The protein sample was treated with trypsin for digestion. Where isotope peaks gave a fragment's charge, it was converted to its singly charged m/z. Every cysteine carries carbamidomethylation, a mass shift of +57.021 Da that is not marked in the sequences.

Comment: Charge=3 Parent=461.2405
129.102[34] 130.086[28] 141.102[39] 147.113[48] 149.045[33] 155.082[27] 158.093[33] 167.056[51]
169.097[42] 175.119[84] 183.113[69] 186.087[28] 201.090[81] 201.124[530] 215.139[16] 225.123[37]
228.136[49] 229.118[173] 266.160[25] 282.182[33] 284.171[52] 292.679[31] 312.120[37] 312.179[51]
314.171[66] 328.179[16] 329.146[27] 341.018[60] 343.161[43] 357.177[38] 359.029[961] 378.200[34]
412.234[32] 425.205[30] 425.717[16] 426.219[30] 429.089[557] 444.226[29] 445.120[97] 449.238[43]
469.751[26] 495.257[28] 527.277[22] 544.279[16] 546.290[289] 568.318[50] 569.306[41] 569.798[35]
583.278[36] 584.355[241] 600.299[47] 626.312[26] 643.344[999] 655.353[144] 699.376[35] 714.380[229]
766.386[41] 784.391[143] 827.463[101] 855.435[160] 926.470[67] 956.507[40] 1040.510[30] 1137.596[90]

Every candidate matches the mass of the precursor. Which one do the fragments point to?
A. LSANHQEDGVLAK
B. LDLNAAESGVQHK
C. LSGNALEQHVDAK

LDLNAAESGVQHK, listed as B. Matched b and y ions per candidate: 2 for A, 12 for B and 3 for C.

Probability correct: 0.99
Explained peaks: 129.102 y1-18; 130.086 y1-17; 147.113 y1; 201.124 a2; 229.118 b2; 266.160 y2-18; 284.171 y2; 328.179 y6^2; 343.161 DLN internal; 412.234 y3; 527.277 b5; 568.318 y5; 655.353 y6; 766.386 y7-18; 784.391 y7; 855.435 y8; 926.470 y9; 1040.510 y10